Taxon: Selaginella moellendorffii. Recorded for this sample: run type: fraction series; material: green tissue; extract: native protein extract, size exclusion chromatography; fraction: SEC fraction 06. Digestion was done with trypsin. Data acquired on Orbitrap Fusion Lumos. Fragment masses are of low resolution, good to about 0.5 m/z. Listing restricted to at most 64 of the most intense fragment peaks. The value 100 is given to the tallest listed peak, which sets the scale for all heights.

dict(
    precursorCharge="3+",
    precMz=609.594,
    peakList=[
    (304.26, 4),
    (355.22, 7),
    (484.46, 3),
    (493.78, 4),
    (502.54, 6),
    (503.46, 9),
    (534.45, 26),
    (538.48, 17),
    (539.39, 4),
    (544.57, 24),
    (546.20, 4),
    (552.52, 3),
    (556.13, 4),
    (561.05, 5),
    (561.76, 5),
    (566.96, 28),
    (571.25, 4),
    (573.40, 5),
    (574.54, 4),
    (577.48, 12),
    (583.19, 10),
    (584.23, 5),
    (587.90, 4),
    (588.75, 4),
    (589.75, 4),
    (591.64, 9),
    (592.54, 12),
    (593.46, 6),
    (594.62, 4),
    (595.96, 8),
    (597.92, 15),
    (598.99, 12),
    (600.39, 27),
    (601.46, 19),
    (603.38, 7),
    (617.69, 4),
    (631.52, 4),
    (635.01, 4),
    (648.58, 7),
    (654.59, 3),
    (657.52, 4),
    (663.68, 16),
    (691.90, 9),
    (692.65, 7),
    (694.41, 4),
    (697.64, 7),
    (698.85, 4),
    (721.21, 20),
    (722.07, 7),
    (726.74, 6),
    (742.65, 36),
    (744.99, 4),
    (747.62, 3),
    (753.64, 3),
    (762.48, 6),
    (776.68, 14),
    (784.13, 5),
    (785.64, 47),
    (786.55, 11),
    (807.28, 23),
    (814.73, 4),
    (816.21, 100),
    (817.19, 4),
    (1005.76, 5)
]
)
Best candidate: (+42.01)-SKEDEEFRDESEER
Match probability: 99%
Modifications: acetylation on the N-terminus; Chemical formula: C73H111N21O34; Calculated mass: 1825.7602 Da; Share of listed intensity explained: 21%; Bonds covered: 6 of 13; Neutral mass: 1825.760 Da
Fragment ions:
304.26: y2
534.45: y8++
566.96: y13+++
663.68: y10++
721.21: y11++
762.48: b12++
785.64: y12++